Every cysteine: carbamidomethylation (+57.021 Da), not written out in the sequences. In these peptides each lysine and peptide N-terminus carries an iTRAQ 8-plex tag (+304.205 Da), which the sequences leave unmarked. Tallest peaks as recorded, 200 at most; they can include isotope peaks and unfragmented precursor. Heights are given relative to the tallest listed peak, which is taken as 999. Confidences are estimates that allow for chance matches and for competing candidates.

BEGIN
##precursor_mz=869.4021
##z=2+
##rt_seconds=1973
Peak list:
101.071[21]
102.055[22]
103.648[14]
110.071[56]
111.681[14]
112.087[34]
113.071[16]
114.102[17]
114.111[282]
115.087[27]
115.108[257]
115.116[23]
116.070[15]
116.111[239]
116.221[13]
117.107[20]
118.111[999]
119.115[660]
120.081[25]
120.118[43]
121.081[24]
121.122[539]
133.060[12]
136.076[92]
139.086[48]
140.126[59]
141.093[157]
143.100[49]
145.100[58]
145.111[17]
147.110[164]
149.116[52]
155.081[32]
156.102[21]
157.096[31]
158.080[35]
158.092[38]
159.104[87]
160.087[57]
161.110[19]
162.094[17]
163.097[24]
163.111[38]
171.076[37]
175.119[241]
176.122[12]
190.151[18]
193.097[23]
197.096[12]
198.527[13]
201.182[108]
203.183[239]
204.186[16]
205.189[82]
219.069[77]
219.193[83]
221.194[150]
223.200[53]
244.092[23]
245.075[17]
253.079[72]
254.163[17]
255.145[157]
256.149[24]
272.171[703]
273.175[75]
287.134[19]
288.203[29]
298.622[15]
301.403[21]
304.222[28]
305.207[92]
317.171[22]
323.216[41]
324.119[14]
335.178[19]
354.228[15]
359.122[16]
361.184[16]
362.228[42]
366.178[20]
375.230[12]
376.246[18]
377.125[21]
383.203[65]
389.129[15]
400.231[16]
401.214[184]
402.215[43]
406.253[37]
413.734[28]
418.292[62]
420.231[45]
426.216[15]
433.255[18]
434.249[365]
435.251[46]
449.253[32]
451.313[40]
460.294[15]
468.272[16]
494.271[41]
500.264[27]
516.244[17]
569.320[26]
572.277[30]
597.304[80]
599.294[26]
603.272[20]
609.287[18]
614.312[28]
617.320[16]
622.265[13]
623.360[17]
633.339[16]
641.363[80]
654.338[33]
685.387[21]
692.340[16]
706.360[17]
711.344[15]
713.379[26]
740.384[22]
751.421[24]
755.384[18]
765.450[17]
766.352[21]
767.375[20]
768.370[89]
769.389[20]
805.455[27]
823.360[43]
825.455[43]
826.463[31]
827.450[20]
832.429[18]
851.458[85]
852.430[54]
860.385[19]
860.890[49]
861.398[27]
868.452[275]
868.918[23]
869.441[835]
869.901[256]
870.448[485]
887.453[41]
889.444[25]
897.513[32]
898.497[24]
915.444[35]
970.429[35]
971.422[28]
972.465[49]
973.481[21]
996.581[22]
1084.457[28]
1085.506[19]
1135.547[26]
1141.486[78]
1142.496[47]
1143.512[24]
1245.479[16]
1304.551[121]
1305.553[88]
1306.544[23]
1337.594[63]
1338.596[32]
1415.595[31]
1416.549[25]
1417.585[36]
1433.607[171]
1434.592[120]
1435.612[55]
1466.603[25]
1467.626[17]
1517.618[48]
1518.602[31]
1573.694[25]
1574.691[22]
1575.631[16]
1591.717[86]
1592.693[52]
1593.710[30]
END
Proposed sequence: EYGNFGYSDEPR
P(correct): 99%
Elemental formula: C70[13C]7H108N19[15N]O26; Protein match: Beta-galactosidase (C7M84_012111, A0A3R7PF85); Location: 190-201; Species: Penaeus vannamei; Measured neutral mass: 1736.790 Da; Termini: one end was not made by the enzyme
Peak labels:
mz,ion
175.119,y1
272.171,y2
401.214,y3
516.244,y4
603.272,y5
823.360,y7
970.429,y8
1084.457,y9
1141.486,y10
1304.551,y11
434.249,b1
654.338,b3
768.370,b4
915.444,b5
972.465,b6
1135.547,b7
1337.594,b9
158.092,y1-NH3
254.163,y2-H2O
255.145,y2-NH3
383.203,y3-H2O
406.253,a1
569.320,a2
740.384,a4
887.453,a5
860.385,precursor-H2O++
860.890,precursor-NH3++
102.055,immonium E
112.087,immonium R-NH3
136.076,immonium Y
114.102,reporter ion
114.111,reporter ion
115.108,reporter ion
115.116,reporter ion
116.111,reporter ion
117.107,reporter ion
118.111,reporter ion
119.115,reporter ion
120.118,reporter ion
121.122,reporter ion
176.122,y1 isotope
256.149,y2-NH3 isotope
273.175,y2 isotope
402.215,y3 isotope
435.251,b1 isotope
861.398,precursor-NH3++ isotope
1142.496,y10 isotope
1305.553,y11 isotope
1338.596,b9 isotope

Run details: The biological source of the sample is Penaeus vannamei. The sample: material: hepatopancreas; treatment: white spot syndrome virus infection; time: 12 h post infection. Protease used: trypsin. Instrument used: Q Exactive HF.